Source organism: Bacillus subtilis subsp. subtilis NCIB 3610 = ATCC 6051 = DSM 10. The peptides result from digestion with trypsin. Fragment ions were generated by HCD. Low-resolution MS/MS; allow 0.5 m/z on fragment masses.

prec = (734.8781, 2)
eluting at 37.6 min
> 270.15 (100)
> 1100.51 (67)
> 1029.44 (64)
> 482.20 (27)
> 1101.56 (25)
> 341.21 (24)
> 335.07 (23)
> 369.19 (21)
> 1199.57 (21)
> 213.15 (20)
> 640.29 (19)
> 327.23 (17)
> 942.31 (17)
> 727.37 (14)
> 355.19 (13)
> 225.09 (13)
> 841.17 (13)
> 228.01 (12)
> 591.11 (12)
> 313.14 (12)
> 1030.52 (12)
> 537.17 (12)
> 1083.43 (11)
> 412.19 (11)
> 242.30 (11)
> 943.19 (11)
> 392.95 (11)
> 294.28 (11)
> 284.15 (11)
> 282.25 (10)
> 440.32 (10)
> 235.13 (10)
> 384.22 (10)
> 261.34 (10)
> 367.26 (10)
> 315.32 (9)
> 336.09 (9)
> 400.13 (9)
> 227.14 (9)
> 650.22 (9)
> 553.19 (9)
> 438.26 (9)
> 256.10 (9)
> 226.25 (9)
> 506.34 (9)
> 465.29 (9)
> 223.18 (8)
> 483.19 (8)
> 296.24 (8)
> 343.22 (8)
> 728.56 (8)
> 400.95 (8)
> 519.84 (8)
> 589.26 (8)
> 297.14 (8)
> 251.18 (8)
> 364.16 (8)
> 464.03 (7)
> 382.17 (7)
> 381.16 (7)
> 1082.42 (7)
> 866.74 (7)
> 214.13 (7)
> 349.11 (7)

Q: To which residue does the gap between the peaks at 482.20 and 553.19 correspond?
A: Measured gap 70.99 versus residue mass 71.04: a match to alanine (A).

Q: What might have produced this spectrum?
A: GVIVASTNSSAFGMK, 99%

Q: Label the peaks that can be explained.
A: 335.07 = y3; 482.20 = y4; 553.19 = y5; 640.29 = y6; 727.37 = y7; 364.16 = y7(2+); 942.31 = y9; 1029.44 = y10; 1100.51 = y11; 1199.57 = y12; 270.15 = b3; 369.19 = b4; 440.32 = b5; 1082.42 = y11-H2O; 1083.43 = y11-NH3; 242.30 = a3; 341.21 = a4; 412.19 = a5 or y8-H2O(2+); 483.19 = y4 isotope; 728.56 = y7 isotope; 943.19 = y9 isotope; 1030.52 = y10 isotope; 1101.56 = y11 isotope

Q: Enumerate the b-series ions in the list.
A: b3, b4 and b5.

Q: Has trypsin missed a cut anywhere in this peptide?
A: There are none.

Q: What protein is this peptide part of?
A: Putative ribosomal RNA large subunit methyltransferase YwbD (ywbD, P39587), residues 333 to 347.

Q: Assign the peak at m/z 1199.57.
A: m/z 1199.57 represents y12, namely the last 12 residues (VASTNSSAFGMK), charge 1+.